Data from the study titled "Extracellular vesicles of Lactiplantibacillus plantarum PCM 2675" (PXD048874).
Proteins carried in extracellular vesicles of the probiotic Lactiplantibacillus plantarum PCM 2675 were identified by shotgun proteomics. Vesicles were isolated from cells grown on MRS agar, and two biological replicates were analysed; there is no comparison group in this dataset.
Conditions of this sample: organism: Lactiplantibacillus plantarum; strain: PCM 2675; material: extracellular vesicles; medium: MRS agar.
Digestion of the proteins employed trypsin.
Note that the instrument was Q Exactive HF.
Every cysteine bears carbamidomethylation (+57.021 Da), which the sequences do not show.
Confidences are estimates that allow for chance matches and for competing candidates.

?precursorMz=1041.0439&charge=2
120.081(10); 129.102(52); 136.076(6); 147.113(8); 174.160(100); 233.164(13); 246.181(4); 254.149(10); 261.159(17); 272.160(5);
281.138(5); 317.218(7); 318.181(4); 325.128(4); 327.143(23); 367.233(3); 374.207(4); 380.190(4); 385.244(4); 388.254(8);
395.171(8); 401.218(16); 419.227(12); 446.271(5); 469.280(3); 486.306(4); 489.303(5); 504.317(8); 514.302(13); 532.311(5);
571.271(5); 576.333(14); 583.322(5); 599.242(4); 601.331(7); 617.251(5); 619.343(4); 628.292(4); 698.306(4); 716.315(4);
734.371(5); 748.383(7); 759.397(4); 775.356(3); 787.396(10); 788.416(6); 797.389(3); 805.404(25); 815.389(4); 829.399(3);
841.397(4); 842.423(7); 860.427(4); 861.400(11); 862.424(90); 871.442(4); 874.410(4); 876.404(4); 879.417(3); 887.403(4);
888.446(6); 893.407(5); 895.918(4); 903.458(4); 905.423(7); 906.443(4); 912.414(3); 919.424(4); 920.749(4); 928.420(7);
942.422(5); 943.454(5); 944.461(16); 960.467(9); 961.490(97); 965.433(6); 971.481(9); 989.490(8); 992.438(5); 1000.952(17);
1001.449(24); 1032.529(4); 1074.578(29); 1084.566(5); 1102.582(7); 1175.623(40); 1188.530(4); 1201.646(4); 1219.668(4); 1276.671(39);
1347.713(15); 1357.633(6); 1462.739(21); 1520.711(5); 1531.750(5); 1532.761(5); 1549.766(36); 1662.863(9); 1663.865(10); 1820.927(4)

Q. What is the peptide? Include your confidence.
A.
1. FLGTLSDATTIVGGGDSTAAVK | confident, 99%

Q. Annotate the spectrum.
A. y1 147.113; y2 246.181; y3 317.218; y4 388.254; y5 489.303; y6 576.333; y8 748.383; y10 862.424; y11 961.490; y12 1074.578; y13 1175.623; y15 1347.713; y16 1462.739; y17 1549.766; y18 1662.863; y20 1820.927; b2 261.159; b3 318.181; b4 419.227; b5 532.311; b6 619.343; b7 734.371; b8 805.404; b13 1276.671; y1-H2O 129.102; y11-NH3 944.461; y17-H2O 1531.750; b4-H2O 401.218; b5-H2O 514.302; b6-H2O 601.331; b8-H2O 787.396; b9-H2O 888.446; b10-H2O 989.490; b11-H2O 1102.582; b12-H2O 1201.646; a2 233.164; a5 504.317; precursor-NH3 2+ 1032.529; internal LGT-H2O 254.149; internal LGT 272.160; internal LGTL 385.244; immonium F 120.081; y17-H2O isotope 1532.761; y18 isotope 1663.865

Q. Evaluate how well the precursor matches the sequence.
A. Calculation gives m/z 1041.0417, hence an error of +2.1 ppm.

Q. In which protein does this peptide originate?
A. Phosphoglycerate kinase (pgk, Q88YH5, Lactiplantibacillus plantarum), residues 343 to 364.